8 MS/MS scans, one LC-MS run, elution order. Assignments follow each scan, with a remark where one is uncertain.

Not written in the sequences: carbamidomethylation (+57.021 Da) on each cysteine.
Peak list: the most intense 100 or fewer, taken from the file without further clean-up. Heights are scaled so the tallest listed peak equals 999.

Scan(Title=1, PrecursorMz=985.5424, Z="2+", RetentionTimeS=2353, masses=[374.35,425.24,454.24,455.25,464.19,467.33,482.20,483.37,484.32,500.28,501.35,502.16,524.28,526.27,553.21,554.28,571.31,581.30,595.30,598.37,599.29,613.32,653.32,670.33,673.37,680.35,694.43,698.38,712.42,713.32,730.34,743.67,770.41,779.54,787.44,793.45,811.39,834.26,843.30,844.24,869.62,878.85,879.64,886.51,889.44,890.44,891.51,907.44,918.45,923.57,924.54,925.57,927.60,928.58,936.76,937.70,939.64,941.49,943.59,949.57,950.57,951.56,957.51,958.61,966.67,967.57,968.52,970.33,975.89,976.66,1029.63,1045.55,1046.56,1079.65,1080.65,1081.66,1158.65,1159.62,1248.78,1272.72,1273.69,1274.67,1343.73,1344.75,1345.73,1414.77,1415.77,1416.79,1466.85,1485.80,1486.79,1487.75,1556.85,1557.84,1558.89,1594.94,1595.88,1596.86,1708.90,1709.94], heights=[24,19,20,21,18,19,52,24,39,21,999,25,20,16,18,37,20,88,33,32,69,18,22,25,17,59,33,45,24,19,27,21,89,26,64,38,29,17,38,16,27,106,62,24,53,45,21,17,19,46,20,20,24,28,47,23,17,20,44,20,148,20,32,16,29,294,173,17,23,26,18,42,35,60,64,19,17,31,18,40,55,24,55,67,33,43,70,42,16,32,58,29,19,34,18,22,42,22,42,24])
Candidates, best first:
- LVAQAAAAN(deam)IRPASMELGGK isolated at M+1 | 85%
- another sequence or form | 15%
Elemental formula: C84H145N25O27S | Monoisotopic mass: 1968.0462 Da | Share of listed intensity explained: 26% | Observed mass: 1969.070 Da (M+1 peak)
Annotation: 878.85: y18++, 770.41: y16-H2O++, 1415.77: y14+, 1344.75: y13+, 1080.65: b11+, 1486.79: y15+, 1273.69: y12+, 889.44: y9+, 1416.79: y14+ isotope, 1708.90: b17+, 1595.88: b16+, 1045.55: y10+, 793.45: b9-H2O+, 554.28: b6+, 1046.56: y10+ isotope, 1557.84: y16+, 1345.73: y13+ isotope, 1159.62: b12-H2O+, 811.39: b9+, 1487.75: y15+ isotope, 928.58: y19++, 779.54: y16++, 483.37: b5+, 374.35: y4+, 1274.67: y12+ isotope, 1709.94: b17+ isotope, 1596.86: b16+ isotope, 455.25: a5+, 1081.66: b11+ isotope, 1248.78: b13+, 1558.89: y16+ isotope, 1466.85: b15+

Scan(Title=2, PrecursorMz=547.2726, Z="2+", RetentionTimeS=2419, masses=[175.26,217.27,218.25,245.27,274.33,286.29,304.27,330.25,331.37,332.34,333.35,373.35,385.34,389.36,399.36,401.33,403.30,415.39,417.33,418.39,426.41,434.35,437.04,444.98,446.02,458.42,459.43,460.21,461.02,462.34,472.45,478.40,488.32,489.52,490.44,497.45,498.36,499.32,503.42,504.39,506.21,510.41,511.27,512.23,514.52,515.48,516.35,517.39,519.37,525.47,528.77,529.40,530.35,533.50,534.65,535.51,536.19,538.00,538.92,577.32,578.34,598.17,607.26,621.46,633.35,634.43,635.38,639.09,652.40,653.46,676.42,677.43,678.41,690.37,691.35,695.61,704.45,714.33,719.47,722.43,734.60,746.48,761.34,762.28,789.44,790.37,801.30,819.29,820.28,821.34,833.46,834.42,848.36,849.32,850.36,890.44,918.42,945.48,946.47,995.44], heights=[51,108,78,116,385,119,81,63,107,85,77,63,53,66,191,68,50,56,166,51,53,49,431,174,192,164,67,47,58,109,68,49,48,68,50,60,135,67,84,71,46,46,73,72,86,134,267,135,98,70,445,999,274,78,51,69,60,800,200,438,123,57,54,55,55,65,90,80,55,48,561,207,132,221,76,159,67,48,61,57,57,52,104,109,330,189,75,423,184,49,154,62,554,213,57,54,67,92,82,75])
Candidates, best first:
- DSTLVDMGVR isolated at M+1 | 99%
Elemental formula: C44H77N13O17S | Monoisotopic mass: 1091.5281 Da | Share of listed intensity explained: 38% | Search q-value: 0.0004 | Observed mass: 1092.531 Da (M+1 peak)
Annotation: 538.00: prec-H2O++, 676.42: y6+, 577.32: y5+, 819.29: b8+, 274.33: y2+, 789.44: y7+, 516.35: b5+, 677.43: y6+ isotope, 446.02: y8++, 399.36: b4-H2O+, 790.37: y7+ isotope, 820.28: b8+ isotope, 417.33: b4+, 498.36: b5-H2O+, 578.34: y5+ isotope, 286.29: b3-H2O+, 762.28: b7+, 462.34: y4+, 331.37: y3+, 304.27: b3+, 918.42: b9+, 389.36: a4+, 418.39: b4+ isotope

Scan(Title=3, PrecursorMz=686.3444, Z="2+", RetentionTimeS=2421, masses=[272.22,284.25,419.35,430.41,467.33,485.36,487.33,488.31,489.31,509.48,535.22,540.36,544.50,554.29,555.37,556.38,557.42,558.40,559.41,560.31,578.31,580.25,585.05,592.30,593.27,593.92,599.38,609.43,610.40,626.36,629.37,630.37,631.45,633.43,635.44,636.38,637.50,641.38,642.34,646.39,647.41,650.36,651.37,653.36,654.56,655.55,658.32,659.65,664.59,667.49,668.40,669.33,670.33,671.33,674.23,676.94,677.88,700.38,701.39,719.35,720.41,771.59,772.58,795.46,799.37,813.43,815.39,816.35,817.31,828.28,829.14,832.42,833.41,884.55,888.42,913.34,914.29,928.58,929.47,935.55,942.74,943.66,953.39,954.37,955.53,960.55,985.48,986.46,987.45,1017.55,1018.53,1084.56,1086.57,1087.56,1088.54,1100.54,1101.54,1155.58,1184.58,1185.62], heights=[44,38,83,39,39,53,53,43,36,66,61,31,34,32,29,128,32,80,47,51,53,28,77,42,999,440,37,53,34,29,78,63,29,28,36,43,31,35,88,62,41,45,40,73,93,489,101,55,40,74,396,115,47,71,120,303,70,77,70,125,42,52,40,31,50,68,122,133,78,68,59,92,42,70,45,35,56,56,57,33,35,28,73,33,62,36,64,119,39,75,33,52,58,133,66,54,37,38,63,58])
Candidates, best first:
- WPTGLDAAAGGPEK isolated at M+2 | 90%
Elemental formula: C61H92N16O20 | Monoisotopic mass: 1368.6674 Da | Share of listed intensity explained: 9% | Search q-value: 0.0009 | Observed mass: 1370.674 Da (M+2 peak)
Annotation: 815.39: y9+, 642.34: a6+, 558.40: y6+, 629.37: y7+, 700.38: y8+, 985.48: y11+, 1086.57: y12+, 928.58: y10+, 487.33: y5+, 284.25: b2+

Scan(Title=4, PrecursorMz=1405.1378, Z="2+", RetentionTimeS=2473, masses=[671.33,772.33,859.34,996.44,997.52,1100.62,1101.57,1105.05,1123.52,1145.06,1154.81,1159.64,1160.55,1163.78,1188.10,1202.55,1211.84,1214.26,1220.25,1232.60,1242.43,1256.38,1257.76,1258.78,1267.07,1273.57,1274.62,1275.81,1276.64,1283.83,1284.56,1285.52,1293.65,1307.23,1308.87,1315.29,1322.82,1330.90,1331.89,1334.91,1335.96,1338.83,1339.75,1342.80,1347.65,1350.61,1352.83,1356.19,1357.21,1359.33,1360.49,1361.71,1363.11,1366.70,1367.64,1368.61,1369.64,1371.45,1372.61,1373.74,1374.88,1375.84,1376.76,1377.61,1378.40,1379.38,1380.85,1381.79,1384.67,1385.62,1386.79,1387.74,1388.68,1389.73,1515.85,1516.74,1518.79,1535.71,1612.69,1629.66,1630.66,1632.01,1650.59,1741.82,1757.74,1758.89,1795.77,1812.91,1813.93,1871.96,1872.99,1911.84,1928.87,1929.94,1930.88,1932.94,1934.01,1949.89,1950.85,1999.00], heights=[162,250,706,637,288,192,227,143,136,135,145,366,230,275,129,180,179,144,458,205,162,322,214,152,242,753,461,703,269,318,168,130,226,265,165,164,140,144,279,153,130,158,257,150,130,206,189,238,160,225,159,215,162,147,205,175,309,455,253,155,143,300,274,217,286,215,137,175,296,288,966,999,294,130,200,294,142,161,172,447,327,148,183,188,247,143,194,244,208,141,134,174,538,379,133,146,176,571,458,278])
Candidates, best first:
- IQQLYFSGNQNIENYHSTCSYNK isolated at M+1 | 98%
Elemental formula: C122H178N34O41S | Monoisotopic mass: 2807.2609 Da | Share of listed intensity explained: 36% | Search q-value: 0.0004 | Observed mass: 2808.261 Da (M+1 peak)
Annotation: 1273.57: y10+, 859.34: y7+, 996.44: y8+, 1949.89: b16+, 1928.87: y16+, 1274.62: y10+ isotope, 1950.85: b16+ isotope, 1220.25: y20++, 1629.66: y13+, 1929.94: y16+ isotope, 1159.64: y9+, 1630.66: y13+ isotope, 997.52: y8+ isotope, 772.33: y6+, 1757.74: y14+, 1812.91: b15+, 1160.55: y9+ isotope, 1293.65: b11+, 1813.93: b15+ isotope, 1934.01: b16-NH3+ isotope, 1911.84: y16-NH3+, 1612.69: y13-NH3+, 671.33: y5+, 1535.71: b13+, 1932.94: b16-NH3+, 1758.89: y14+ isotope, 1518.79: b13-NH3+, 1871.96: y15+, 1872.99: y15+ isotope

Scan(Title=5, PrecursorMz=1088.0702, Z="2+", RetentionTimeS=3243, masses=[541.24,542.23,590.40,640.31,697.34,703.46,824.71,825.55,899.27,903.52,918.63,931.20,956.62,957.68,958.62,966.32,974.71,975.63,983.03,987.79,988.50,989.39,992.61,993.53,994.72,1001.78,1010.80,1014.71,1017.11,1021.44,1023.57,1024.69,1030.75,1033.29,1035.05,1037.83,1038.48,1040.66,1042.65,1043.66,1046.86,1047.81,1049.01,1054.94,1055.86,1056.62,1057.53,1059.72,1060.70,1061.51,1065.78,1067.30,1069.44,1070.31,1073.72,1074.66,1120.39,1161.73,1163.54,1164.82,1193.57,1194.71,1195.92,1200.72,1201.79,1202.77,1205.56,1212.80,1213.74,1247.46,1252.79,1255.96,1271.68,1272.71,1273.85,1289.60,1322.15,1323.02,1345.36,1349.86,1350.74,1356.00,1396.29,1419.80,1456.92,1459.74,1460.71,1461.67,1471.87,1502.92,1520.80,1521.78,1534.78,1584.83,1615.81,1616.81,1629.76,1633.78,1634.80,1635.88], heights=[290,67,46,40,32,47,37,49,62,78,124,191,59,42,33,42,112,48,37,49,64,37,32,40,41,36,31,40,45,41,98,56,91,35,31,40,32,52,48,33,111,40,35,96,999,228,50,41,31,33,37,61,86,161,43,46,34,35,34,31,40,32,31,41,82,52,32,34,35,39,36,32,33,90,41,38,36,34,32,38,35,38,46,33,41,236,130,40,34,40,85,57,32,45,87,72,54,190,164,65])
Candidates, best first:
- AQNPDKTM(ox)AQVASLLGSIWK isolated at M+1 | 99%
Elemental formula: C95H156N26O30S | Monoisotopic mass: 2173.1201 Da | Share of listed intensity explained: 15% | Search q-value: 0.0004 | Observed mass: 2174.126 Da (M+1 peak)
Annotation: 931.20: y17++, 974.71: y9+, 1272.71: y12+, 1520.80: y14+, 1201.79: y11+, 903.52: y8+, 1521.78: y14+ isotope, 1202.77: y11+ isotope, 975.63: y9+ isotope, 703.46: y6+, 590.40: y5+, 1584.83: b15+, 1073.72: y10+, 1273.85: y12+ isotope, 1271.68: b12+, 1419.80: y13+

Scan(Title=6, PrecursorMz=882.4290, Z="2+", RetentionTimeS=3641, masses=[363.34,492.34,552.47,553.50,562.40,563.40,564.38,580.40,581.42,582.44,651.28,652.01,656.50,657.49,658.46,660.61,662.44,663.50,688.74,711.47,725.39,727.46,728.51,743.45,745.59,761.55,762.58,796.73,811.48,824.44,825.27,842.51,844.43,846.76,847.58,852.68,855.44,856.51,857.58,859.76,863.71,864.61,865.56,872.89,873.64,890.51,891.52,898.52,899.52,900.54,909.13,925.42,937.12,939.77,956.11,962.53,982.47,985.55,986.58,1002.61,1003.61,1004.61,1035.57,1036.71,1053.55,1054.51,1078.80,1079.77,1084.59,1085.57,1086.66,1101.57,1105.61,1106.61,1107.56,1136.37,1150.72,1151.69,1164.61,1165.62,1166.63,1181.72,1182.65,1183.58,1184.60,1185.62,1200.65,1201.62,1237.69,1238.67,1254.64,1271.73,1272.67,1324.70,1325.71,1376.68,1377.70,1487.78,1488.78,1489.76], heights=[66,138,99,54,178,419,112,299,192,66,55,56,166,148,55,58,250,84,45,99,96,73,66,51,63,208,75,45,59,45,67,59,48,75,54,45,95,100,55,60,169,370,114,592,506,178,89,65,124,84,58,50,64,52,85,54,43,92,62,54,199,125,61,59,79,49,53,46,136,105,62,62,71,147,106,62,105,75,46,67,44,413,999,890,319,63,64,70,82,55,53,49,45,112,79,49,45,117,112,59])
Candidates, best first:
- QFYSSFLEVVAEMGR isolated at M+1 | 99%
Elemental formula: C80H119N19O24S | Monoisotopic mass: 1761.8396 Da | Share of listed intensity explained: 49% | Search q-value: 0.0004 | Observed mass: 1762.843 Da (M+1 peak)
Annotation: 1182.65: b10-H2O+, 1183.58: b10-H2O+ isotope, 872.89: prec-H2O++, 563.40: y5+, 662.44: y6+, 761.55: y7+, 1003.61: y9+, 890.51: y8+, 492.34: y4+, 1084.59: b9-NH3+, 1004.61: y9+ isotope, 1487.78: y13+, 1324.70: y12+, 564.38: y5+ isotope, 1488.78: y13+ isotope, 1085.57: b9-NH3+ isotope, 1150.72: y10+, 856.51: b7-NH3+, 855.44: b7-H2O+, 985.55: b8-NH3+, 891.52: y8+ isotope, 663.50: y6+ isotope, 1237.69: y11+, 1325.71: y12+ isotope, 762.58: y7+ isotope, 1151.69: y10+ isotope, 363.34: y3+, 1200.65: b10+, 1101.57: b9+, 1238.67: y11+ isotope, 857.58: b7-NH3+ isotope, 1002.61: b8+, 1254.64: b11-NH3+, 1271.73: b11+, 1272.67: b11+ isotope

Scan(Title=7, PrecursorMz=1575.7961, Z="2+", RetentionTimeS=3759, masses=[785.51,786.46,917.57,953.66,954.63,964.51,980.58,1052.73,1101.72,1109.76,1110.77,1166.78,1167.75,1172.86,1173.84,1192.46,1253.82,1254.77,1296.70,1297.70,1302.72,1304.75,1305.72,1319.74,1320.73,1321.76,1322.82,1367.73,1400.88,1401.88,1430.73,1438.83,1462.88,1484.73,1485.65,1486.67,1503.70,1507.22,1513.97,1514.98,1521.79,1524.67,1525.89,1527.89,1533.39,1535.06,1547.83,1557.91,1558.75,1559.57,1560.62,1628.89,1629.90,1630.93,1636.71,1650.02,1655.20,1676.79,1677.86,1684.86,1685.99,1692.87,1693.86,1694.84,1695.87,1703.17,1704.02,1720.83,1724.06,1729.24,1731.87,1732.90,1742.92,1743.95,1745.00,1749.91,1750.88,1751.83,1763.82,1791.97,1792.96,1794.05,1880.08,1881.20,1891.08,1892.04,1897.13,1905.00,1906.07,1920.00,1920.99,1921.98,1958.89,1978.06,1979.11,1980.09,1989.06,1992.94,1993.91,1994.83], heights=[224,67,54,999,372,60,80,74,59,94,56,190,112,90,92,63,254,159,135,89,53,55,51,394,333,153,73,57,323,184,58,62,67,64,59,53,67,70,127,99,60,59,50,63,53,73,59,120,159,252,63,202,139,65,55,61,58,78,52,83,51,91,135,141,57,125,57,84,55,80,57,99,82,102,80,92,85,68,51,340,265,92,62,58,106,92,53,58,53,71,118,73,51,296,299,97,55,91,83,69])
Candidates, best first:
- LLDTCSAGVLAASVYDIFSGGVPAPAGGGAISR isolated at M+1 | 90%
Elemental formula: C138H221N37O45S | Monoisotopic mass: 3148.5863 Da | Share of listed intensity explained: 48% | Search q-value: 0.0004 | Observed mass: 3149.578 Da (M+1 peak)
Annotation: 953.66: y11+, 954.63: y11+ isotope, 1791.97: y19+, 1400.88: y16+, 1979.11: y21+ isotope, 1978.06: y21+, 1792.96: y19+ isotope, 1253.82: y15+, 785.51: y9+, 1628.89: y18+, 1166.78: y14+, 1401.88: y16+ isotope, 1254.77: y15+ isotope, 1629.90: y18+ isotope, 1513.97: y17+, 1167.75: y14+ isotope, 1891.08: y20+, 1514.98: y17+ isotope, 1109.76: y13+, 1749.91: b17+, 1892.04: y20+ isotope, 1172.86: b12+, 1750.88: b17+ isotope, 1052.73: y12+, 786.46: y9+ isotope, 1521.79: b15+, 1101.72: b11+, 1110.77: y13+ isotope, 917.57: b9+, 1897.13: b18+

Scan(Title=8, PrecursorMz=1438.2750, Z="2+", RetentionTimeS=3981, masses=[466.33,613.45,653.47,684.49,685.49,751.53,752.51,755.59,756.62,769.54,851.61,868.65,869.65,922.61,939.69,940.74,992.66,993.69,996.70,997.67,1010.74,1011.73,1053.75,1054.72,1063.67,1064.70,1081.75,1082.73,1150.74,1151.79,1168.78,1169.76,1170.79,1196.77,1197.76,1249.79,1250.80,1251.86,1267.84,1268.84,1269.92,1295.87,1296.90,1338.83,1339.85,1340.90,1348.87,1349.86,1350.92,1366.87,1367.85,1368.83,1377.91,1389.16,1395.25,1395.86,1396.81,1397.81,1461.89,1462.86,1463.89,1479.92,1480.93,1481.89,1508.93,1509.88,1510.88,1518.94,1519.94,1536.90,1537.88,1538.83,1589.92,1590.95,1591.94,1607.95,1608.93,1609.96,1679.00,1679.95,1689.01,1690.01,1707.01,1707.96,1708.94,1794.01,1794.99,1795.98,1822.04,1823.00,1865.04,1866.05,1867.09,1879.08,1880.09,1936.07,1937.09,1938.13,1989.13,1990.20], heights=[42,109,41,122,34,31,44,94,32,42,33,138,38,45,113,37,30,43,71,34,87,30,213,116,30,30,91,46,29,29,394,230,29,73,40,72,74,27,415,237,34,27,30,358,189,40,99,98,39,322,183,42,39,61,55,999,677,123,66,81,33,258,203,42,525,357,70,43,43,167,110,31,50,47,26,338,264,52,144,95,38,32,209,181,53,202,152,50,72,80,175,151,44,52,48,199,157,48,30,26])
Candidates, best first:
- N(deam)TAAGLAAVVAAADAVIGAVDGGALAAFYGVK | 50%
- NTAAGLAAVVAAADAVIGAVDGGALAAFYGVK isolated at M+1 | 40%
Either deamidation, or the instrument picked a heavier isotope.
Observed mass: 2874.535 Da
Annotation (first sequence): 1395.86: y15+, 1396.81: y15+ isotope, 1508.93: y16+, 1267.84: y13+, 1168.78: y12+, 1338.83: y14+, 1509.88: y16+ isotope, 1607.95: y17+, 1053.75: y11+, 1480.93: b17+, 1794.01: y19+, 1936.07: y21+, 1339.85: y14+ isotope, 1367.85: b16+, 1865.04: y20+, 1794.99: y19+ isotope, 1866.05: y20+ isotope, 1679.00: y18+, 868.65: y8+, 684.49: y6+, 939.69: y9+, 613.45: y5+, 1679.95: y18+ isotope, 755.59: y7+, 1462.86: b17-H2O+, 1249.79: y13-H2O+, 996.70: y10+, 1589.92: y17-H2O+, 1880.09: b22+, 1082.73: b13+, 752.51: b9-H2O+, 993.69: b12-H2O+, 466.33: y4+, 1368.83: b16+ isotope, 1481.89: b17+ isotope, 653.47: b8-H2O+, 1197.76: b14+, 1377.91: y15-H2O+, 685.49: y6+ isotope, 997.67: y10+ isotope, 756.62: y7+ isotope, 1989.13: y22-H2O+, 1064.70: b13-H2O+, 1150.74: y12-H2O+

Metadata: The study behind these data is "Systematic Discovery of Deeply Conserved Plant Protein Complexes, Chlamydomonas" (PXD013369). Sample: Chlamydomonas reinhardtii. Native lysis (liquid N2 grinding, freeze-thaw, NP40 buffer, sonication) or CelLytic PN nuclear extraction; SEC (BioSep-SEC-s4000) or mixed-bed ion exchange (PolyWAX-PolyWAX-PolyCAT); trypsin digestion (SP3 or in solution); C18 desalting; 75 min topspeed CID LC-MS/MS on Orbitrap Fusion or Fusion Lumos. Experimental condition: run type: fraction series; material: whole cells; fraction: 50. Proteolysis: trypsin. MS/MS fragmentation: CID. Fragment tolerance: 0.5 m/z.